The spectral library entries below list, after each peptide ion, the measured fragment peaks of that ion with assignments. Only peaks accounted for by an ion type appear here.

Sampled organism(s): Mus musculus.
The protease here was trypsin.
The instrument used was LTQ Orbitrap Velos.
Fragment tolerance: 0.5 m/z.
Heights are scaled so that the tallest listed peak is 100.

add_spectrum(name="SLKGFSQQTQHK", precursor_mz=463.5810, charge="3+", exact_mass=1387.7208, m_z=np.array([173.03,284.20,385.38,396.97,412.20,434.78,513.23,514.22,521.96,530.84,533.29,586.03,594.92,620.31,621.63,641.26,642.30,651.44,748.30]), relInt=np.array([15.7,3.2,3.3,27.4,3.3,8.4,19.5,5.0,11.0,57.8,4.7,27.1,100.0,5.2,10.4,13.2,5.6,3.6,3.6]), ann=["a2","y2","y6++","y10+++","y3","y11+++","y4","y4 13C","y9-H2O++","y9++","b5","y10-H2O++","y10++","b6","b11++","y5","y5 13C","y11++","b7"])
Match probability: 0.99

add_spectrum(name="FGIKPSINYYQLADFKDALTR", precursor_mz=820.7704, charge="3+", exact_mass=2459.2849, m_z=np.array([714.93,720.76,802.37,805.77,850.25,851.35,859.33,965.26,966.27,1000.88,1008.01,1020.39,1036.32,1071.89]), relInt=np.array([13.2,4.9,6.4,2.8,6.1,2.8,5.0,8.6,4.3,12.8,100.0,4.2,10.9,5.9]), ann=["y18+++","y12++","y13++","b14++","y7","y7 13C","y14++","y8","y8 13C","b17++","y17++","b9","y9","y18++"])
Match probability: 0.99

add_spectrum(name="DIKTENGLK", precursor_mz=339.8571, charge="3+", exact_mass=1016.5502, m_z=np.array([201.03,228.99,294.15,317.16,386.42,395.29,431.23,451.90]), relInt=np.array([19.2,17.1,3.7,3.3,13.3,100.0,3.4,2.4]), ann=["a2","b2","b5++","y3","y7-H2O++","y7++","y4","y8++"])
Match probability: 0.99

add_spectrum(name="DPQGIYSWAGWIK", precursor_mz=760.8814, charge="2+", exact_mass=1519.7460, m_z=np.array([260.06,322.98,341.03,380.11,398.05,446.13,483.13,493.11,494.09,503.15,504.15,511.11,512.12,574.19,575.18,654.85,674.16,675.19,703.38,743.28,847.23,848.25,929.18,947.24,948.20,992.15,1010.26,1011.26,1018.18,1019.18,1075.20,1076.25,1123.38,1124.36,1180.31,1181.31,1261.24,1262.22,1308.35,1374.33,1375.29]), relInt=np.array([5.2,3.2,2.9,2.6,14.6,7.3,16.0,2.3,3.0,18.2,4.2,52.7,8.2,16.7,3.5,24.5,27.4,8.2,25.6,17.4,44.0,14.9,3.9,6.6,3.6,1.9,100.0,45.2,11.2,4.9,7.1,3.1,13.6,6.4,39.4,21.5,9.3,5.8,3.5,6.6,5.5]), ann=["y2","b3-H2O","b3","b4-H2O","b4","y3","a5","b5-H2O","b5-NH3","y4","y4 13C","b5","b5 13C","y5","y5 13C","y11++","b6","b6 13C","y12++","y6-NH3 or b7-H2O","y7","y7 13C","b8-H2O","b8","b8 13C","y8-H2O","y8","y8 13C","b9","b9 13C","b10","b10 13C","y9","y9 13C","y10","y10 13C","b11","b11 13C","y11","b12","b12 13C"])
Match probability: 0.99